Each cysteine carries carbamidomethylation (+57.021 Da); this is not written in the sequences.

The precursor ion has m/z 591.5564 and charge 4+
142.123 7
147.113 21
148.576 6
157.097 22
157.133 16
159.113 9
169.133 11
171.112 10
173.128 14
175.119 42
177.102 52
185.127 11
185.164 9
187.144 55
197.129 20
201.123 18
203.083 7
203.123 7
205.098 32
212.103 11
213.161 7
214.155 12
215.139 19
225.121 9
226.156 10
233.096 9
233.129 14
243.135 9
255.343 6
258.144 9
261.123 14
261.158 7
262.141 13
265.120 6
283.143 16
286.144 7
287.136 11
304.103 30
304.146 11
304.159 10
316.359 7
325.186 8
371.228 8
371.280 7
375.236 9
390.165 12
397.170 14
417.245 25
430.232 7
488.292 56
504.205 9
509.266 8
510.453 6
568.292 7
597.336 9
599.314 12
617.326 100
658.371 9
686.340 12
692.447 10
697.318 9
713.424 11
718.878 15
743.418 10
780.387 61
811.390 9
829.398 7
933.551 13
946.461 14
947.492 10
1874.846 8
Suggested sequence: KPPSAKPNIPYENFYEALER
Probability correct: 99%
Modifications: none
Cleavages seen: 10 of 19
Protein's organism: Bos taurus
Precursor neutral mass: 2362.196 Da
Stretches of unproven order: K1-P2, P3-P7, N8-I9, P10-Y11, E12-N13, E16-A17
Matched peaks:
* 175.119 = y1
* 304.159 = y2
* 417.245 = y3
* 617.326 = y5
* 780.387 = y6
* 829.398 = y13(2+)
* 226.156 = b2
* 933.551 = b9
* 597.336 = b11(2+)
* 718.878 = b13(2+)
* 287.136 = y2-NH3
* 599.314 = y5-H2O
* 325.186 = internal PNI
* 390.165 = internal PYE
* 504.205 = internal PYEN

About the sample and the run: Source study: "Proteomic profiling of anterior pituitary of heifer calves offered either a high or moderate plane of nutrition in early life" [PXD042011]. Species sampled: Bos taurus. Protease for the digest: trypsin. Instrument: Q Exactive HF, HCD.